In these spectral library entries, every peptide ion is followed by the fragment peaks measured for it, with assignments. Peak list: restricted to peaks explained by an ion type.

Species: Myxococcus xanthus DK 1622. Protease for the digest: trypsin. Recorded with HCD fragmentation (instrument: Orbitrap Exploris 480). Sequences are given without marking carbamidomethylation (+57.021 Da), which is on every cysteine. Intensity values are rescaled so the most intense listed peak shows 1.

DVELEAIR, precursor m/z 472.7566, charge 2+
271.176 0.046 "y2-NH3"
288.205 0.056 "y2"
301.187 0.015 "y5(2+)"
314.172 0.020 "internal LEA"
326.134 0.015 "b3-H2O"
342.215 0.018 "y3-NH3"
344.145 0.119 "b3"
359.241 0.210 "y3"
470.276 0.042 "y4-H2O"
488.284 0.346 "y4"
601.367 0.492 "y5"
712.399 0.148 "y6-H2O"
730.410 1.000 "y6"
812.448 0.012 "y7-NH3"
Assignment confidence: confident

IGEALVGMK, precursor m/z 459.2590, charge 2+
258.109 0.068 "internal GEA"
278.154 0.035 "y2"
300.157 0.037 "b3"
335.176 0.201 "y3"
371.196 0.067 "b4"
434.245 0.143 "y4"
450.254 0.033 "parent-H2O(2+)"
547.334 0.069 "y5"
618.365 0.175 "y6"
729.394 0.026 "y7-H2O"
747.408 0.224 "y7"
786.415 0.023 "y8-H2O"
804.430 1.000 "y8"
Assignment confidence: confident

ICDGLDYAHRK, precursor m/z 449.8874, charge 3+
274.122 0.083 "b2"
286.142 0.083 "internal DGL"
303.214 0.082 "y2"
333.088 0.203 "internal CDG"
337.691 0.137 "y5(2+)"
395.205 0.049 "y6(2+)"
440.277 0.193 "y3"
443.881 0.047 "parent-H2O(3+)"
480.258 0.382 "y8(2+)"
511.314 0.229 "y4"
528.773 0.067 "y9-H2O(2+)"
537.771 0.375 "y9(2+)"
608.784 0.177 "y10-H2O(2+)"
617.785 1.000 "y10(2+)"
674.386 0.225 "y5"
789.405 0.281 "y6"
902.482 0.081 "y7"
959.514 0.120 "y8"
1074.530 0.063 "y9"
Assignment confidence: confident

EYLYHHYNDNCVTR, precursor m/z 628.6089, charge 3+
265.118 0.729 "a2"
276.169 0.153 "y2"
293.117 0.199 "b2"
301.131 0.161 "internal YH"
375.235 0.147 "y3"
388.184 0.124 "b3-H2O"
535.270 0.261 "y4"
589.758 0.394 "y9(2+)"
609.755 0.107 "b9-NH3(2+)"
622.605 0.749 "parent-H2O(3+)"
622.939 1.000 "parent-NH3(3+)"
649.306 0.247 "y5"
649.771 0.194 "y10-NH3(2+)"
658.287 0.548 "y10(2+)"
739.828 0.377 "y11(2+)"
764.341 0.125 "y6"
796.359 0.678 "y12(2+)"
825.380 0.103 "b6-H2O"
878.396 0.286 "y7"
1041.455 0.277 "y8"
1178.505 0.214 "y9"
Assignment confidence: confident

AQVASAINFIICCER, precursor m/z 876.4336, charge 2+
299.171 0.625 "b3"
353.179 0.072 "b4-NH3"
370.207 0.170 "b4"
439.231 0.156 "b5-H2O"
440.219 0.132 "b5-NH3"
457.241 0.076 "b5"
464.189 0.109 "y3"
510.271 0.136 "b6-H2O"
528.277 0.196 "b6"
624.224 0.511 "y4"
641.365 0.084 "b7"
737.304 0.560 "y5"
755.392 0.099 "b8"
850.394 0.454 "y6"
867.432 0.073 "parent-H2O(2+)"
867.925 0.111 "parent-NH3(2+)"
885.460 0.121 "b9-NH3"
902.471 0.101 "b9"
997.462 0.456 "y7"
1111.504 1.000 "y8"
1224.586 0.732 "y9"
1295.633 0.441 "y10"
1382.660 0.872 "y11"
1436.686 0.100 "y12-NH3"
1453.692 0.773 "y12"
1552.756 0.397 "y13"
Assignment confidence: confident